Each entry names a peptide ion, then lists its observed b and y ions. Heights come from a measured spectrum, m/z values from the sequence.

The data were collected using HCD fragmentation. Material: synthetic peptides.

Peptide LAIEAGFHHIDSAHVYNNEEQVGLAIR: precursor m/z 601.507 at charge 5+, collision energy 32
mz=175.119 int=0.100 = y1
mz=185.128 int=0.240 = b2
mz=288.203 int=0.050 = y2
mz=298.213 int=0.040 = b3
mz=314.711 int=0.020 = y6^2
mz=359.240 int=0.220 = y3
mz=427.255 int=0.020 = b4
mz=472.324 int=0.120 = y4
mz=529.346 int=1.000 = y5
mz=587.962 int=0.010 = b16^3
mz=625.976 int=0.060 = b17^3
mz=628.414 int=0.340 = y6
mz=663.990 int=0.070 = b18^3
mz=707.005 int=0.070 = b19^3
mz=750.019 int=0.030 = b20^3
mz=750.373 int=0.080 = b14^2
mz=756.473 int=0.130 = y7
mz=799.907 int=0.050 = b15^2
mz=881.439 int=0.030 = b16^2
mz=882.430 int=0.020 = b24^3
mz=885.515 int=0.020 = y8
mz=938.460 int=0.040 = b17^2
mz=995.482 int=0.050 = b18^2
mz=1060.003 int=0.060 = b19^2
mz=1124.525 int=0.040 = b20^2

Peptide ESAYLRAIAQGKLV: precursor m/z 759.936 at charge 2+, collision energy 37
mz=118.086 int=0.030 = y1
mz=217.082 int=0.130 = b2
mz=231.170 int=0.230 = y2
mz=288.119 int=0.200 = b3
mz=359.265 int=0.120 = y3
mz=396.206 int=0.020 = b7^2
mz=416.287 int=0.070 = y4
mz=451.182 int=0.060 = b4
mz=452.748 int=0.020 = b8^2
mz=564.266 int=0.030 = b5
mz=615.382 int=0.030 = y6
mz=644.854 int=0.020 = b12^2
mz=701.396 int=1.000 = b13^2
mz=720.367 int=0.240 = b6
mz=791.405 int=0.240 = b7
mz=904.489 int=0.410 = b8
mz=955.605 int=0.070 = y9
mz=975.526 int=0.550 = b9
mz=1068.689 int=0.070 = y10
mz=1103.584 int=0.680 = b10
mz=1160.606 int=0.670 = b11
mz=1231.752 int=0.030 = y11
mz=1288.701 int=0.280 = b12
mz=1302.789 int=0.020 = y12

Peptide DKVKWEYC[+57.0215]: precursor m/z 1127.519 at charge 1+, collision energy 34
mz=179.048 int=0.250 = y1
mz=244.129 int=0.680 = b2
mz=342.112 int=0.490 = y2
mz=343.198 int=1.000 = b3
mz=471.154 int=0.040 = y3
mz=471.293 int=0.320 = b4
mz=657.234 int=0.130 = y4
mz=657.372 int=0.380 = b5
mz=785.329 int=0.560 = y5
mz=786.414 int=0.500 = b6
mz=884.397 int=0.110 = y6
mz=949.478 int=0.340 = b7
mz=1012.492 int=0.070 = y7

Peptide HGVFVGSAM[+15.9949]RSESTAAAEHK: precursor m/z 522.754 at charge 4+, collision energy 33
mz=147.113 int=0.080 = y1
mz=195.088 int=0.210 = b2
mz=242.629 int=0.040 = y4^2
mz=270.650 int=0.020 = b5^2
mz=278.148 int=0.140 = y5^2
mz=284.172 int=0.300 = y2
mz=294.156 int=0.340 = b3
mz=299.161 int=0.020 = b6^2
mz=313.666 int=0.090 = y6^2
mz=342.677 int=0.020 = b7^2
mz=364.190 int=0.040 = y7^2
mz=413.214 int=0.170 = y3
mz=441.224 int=1.000 = b4
mz=484.251 int=0.400 = y4
mz=540.293 int=0.230 = b5
mz=555.289 int=0.690 = y5
mz=573.280 int=0.050 = b11^2
mz=593.794 int=0.020 = y11^2
mz=597.314 int=0.200 = b6
mz=626.326 int=0.410 = y6
mz=637.801 int=0.280 = b12^2
mz=667.312 int=0.150 = y12^2
mz=681.317 int=0.190 = b13^2
mz=684.346 int=0.050 = b7
mz=702.830 int=0.130 = y13^2
mz=727.373 int=0.080 = y7
mz=731.841 int=0.150 = b14^2
mz=746.346 int=0.140 = y14^2
mz=767.359 int=0.100 = b15^2
mz=774.857 int=0.360 = y15^2
mz=814.405 int=0.040 = y8
mz=824.391 int=0.040 = y16^2
mz=1030.480 int=0.010 = y10

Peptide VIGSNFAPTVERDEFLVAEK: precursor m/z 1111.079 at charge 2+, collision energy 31
mz=147.113 int=0.430 = y1
mz=213.160 int=0.330 = b2
mz=270.181 int=0.100 = b3
mz=276.155 int=0.340 = y2
mz=347.193 int=1.000 = y3
mz=357.213 int=0.060 = b4
mz=446.261 int=0.450 = y4
mz=471.256 int=0.100 = b5
mz=559.345 int=0.160 = y5
mz=618.325 int=0.140 = b6
mz=689.362 int=0.140 = b7
mz=706.413 int=0.090 = y6
mz=766.901 int=0.150 = y13^2
mz=802.420 int=0.050 = y14^2
mz=831.910 int=0.190 = b15^2
mz=835.456 int=0.100 = y7
mz=875.954 int=0.060 = y15^2
mz=888.452 int=0.120 = b16^2
mz=932.976 int=0.110 = y16^2
mz=976.492 int=0.080 = y17^2
mz=1005.002 int=0.330 = y18^2
mz=1061.544 int=0.120 = y19^2
mz=1106.584 int=0.090 = y9
mz=1334.695 int=0.070 = y11
mz=1386.701 int=0.290 = b13
mz=1515.744 int=0.280 = b14
mz=1532.796 int=1.000 = y13
mz=1603.833 int=0.310 = y14
mz=1662.812 int=0.150 = b15
mz=1750.901 int=0.060 = y15
mz=1775.896 int=0.180 = b16
mz=1864.944 int=0.070 = y16
mz=1874.965 int=0.240 = b17

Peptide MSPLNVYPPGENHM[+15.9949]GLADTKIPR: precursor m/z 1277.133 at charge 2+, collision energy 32
mz=272.172 int=0.200 = y2
mz=385.256 int=0.060 = y3
mz=429.217 int=0.070 = b4
mz=543.260 int=0.130 = b5
mz=614.398 int=0.430 = y5
mz=642.328 int=0.310 = b6
mz=729.425 int=0.060 = y6
mz=777.888 int=0.090 = y14^2
mz=800.462 int=0.060 = y7
mz=805.391 int=0.160 = b7
mz=826.415 int=0.100 = y15^2
mz=874.941 int=1.000 = y16^2
mz=902.444 int=0.050 = b8
mz=956.473 int=0.200 = y17^2
mz=970.568 int=0.090 = y9
mz=1168.097 int=0.140 = y21^2
mz=1368.705 int=0.060 = y12
mz=1651.822 int=0.130 = y15
mz=1748.875 int=0.470 = y16
mz=1911.938 int=0.060 = y17

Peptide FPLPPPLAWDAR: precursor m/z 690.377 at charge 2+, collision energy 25
mz=245.128 int=0.170 = b2
mz=246.156 int=0.120 = y2
mz=358.213 int=0.150 = b3
mz=414.722 int=0.020 = y7^2
mz=455.265 int=0.050 = b4
mz=463.248 int=0.080 = y8^2
mz=511.775 int=1.000 = y9^2
mz=568.317 int=0.110 = y10^2
mz=616.843 int=0.030 = y11^2
mz=828.436 int=0.040 = y7
mz=925.489 int=0.160 = y8
mz=1022.542 int=0.470 = y9
mz=1134.598 int=0.060 = b10
mz=1135.626 int=0.100 = y10

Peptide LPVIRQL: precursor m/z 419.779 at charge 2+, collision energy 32
mz=132.102 int=0.030 = y1
mz=211.144 int=0.100 = b2
mz=260.160 int=0.020 = y2
mz=310.213 int=0.030 = b3
mz=363.237 int=0.740 = y6^2
mz=416.262 int=0.170 = y3
mz=529.346 int=0.940 = y4
mz=628.414 int=1.000 = y5
mz=725.467 int=0.660 = y6

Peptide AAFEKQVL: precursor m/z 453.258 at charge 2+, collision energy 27
mz=132.102 int=1.000 = y1
mz=143.081 int=0.730 = b2
mz=231.170 int=0.170 = y2
mz=290.150 int=0.110 = b3
mz=338.177 int=0.060 = b6^2
mz=359.229 int=0.140 = y3
mz=382.221 int=0.400 = y6^2
mz=387.711 int=0.010 = b7^2
mz=417.740 int=0.020 = y7^2
mz=419.193 int=0.140 = b4
mz=487.324 int=0.460 = y4
mz=547.287 int=0.190 = b5
mz=616.366 int=0.450 = y5
mz=675.346 int=0.920 = b6
mz=763.435 int=0.670 = y6
mz=774.414 int=0.500 = b7
mz=834.472 int=0.110 = y7

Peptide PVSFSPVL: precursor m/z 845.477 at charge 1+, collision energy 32
mz=197.128 int=1.000 = b2
mz=231.170 int=0.090 = y2
mz=284.160 int=0.990 = b3
mz=328.223 int=0.910 = y3
mz=415.255 int=0.370 = y4
mz=431.229 int=0.260 = b4
mz=518.261 int=0.770 = b5
mz=615.314 int=0.190 = b6
mz=714.382 int=0.190 = b7

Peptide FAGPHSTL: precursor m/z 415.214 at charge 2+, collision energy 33
mz=132.102 int=0.410 = y1
mz=219.113 int=0.730 = b2
mz=233.150 int=0.130 = y2
mz=255.627 int=0.030 = b5^2
mz=276.134 int=0.070 = b3
mz=299.143 int=0.040 = b6^2
mz=306.161 int=0.060 = y6^2
mz=457.241 int=0.600 = y4
mz=510.246 int=0.120 = b5
mz=554.293 int=0.470 = y5
mz=597.278 int=0.090 = b6
mz=611.315 int=0.830 = y6
mz=682.352 int=1.000 = y7
mz=698.326 int=0.040 = b7

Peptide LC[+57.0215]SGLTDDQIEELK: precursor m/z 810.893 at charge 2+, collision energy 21
mz=147.113 int=0.140 = y1
mz=260.197 int=0.210 = y2
mz=274.122 int=0.780 = b2
mz=361.154 int=0.160 = b3
mz=389.239 int=0.150 = y3
mz=418.175 int=0.210 = b4
mz=518.282 int=0.210 = y4
mz=531.260 int=0.310 = b5
mz=602.309 int=0.030 = y10^2
mz=631.366 int=0.050 = y5
mz=632.307 int=0.090 = b6
mz=674.336 int=0.140 = y12^2
mz=747.334 int=0.090 = b7
mz=754.351 int=0.390 = y13^2
mz=759.425 int=0.090 = y6
mz=862.361 int=0.120 = b8
mz=874.452 int=0.130 = y7
mz=989.479 int=0.330 = y8
mz=1090.526 int=0.790 = y9
mz=1103.504 int=0.100 = b10
mz=1203.610 int=0.140 = y10
mz=1232.546 int=0.110 = b11
mz=1260.632 int=0.250 = y11
mz=1347.664 int=1.000 = y12
mz=1361.589 int=0.140 = b12
mz=1474.673 int=0.100 = b13

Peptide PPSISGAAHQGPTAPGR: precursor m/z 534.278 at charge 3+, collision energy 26
mz=175.119 int=0.010 = y1
mz=195.113 int=0.050 = b2
mz=282.145 int=0.030 = b3
mz=299.669 int=0.090 = y6^2
mz=329.193 int=0.150 = y3
mz=392.209 int=0.160 = y8^2
mz=395.229 int=0.040 = b4
mz=400.230 int=0.060 = y4
mz=409.711 int=0.350 = b9^2
mz=460.738 int=0.120 = y9^2
mz=473.741 int=0.800 = b10^2
mz=482.261 int=0.020 = b5
mz=496.257 int=0.080 = y10^2
mz=501.278 int=0.030 = y5
mz=502.251 int=1.000 = b11^2
mz=560.286 int=0.070 = y12^2
mz=598.331 int=0.410 = y6
mz=601.302 int=0.020 = b13^2
mz=603.802 int=0.240 = y13^2
mz=610.320 int=0.030 = b7
mz=636.820 int=0.050 = b14^2
mz=655.352 int=0.910 = y7
mz=660.344 int=0.130 = y14^2
mz=681.357 int=0.220 = b8
mz=703.860 int=0.310 = y15^2
mz=713.857 int=0.020 = b16^2
mz=752.387 int=0.630 = y16^2
mz=783.411 int=0.290 = y8
mz=818.416 int=0.330 = b9
mz=920.470 int=0.030 = y9
mz=1003.496 int=0.020 = b11

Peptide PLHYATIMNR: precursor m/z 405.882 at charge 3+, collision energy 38
mz=174.605 int=0.020 = b3^2
mz=175.119 int=0.740 = y1
mz=211.144 int=0.030 = b2
mz=256.137 int=0.030 = b4^2
mz=289.162 int=0.260 = y2
mz=348.203 int=0.770 = b3
mz=420.202 int=1.000 = y3
mz=511.266 int=0.100 = b4
mz=533.286 int=0.400 = y4
mz=582.303 int=0.110 = b5
mz=634.334 int=0.260 = y5
mz=705.371 int=0.100 = y6
mz=868.435 int=0.100 = y7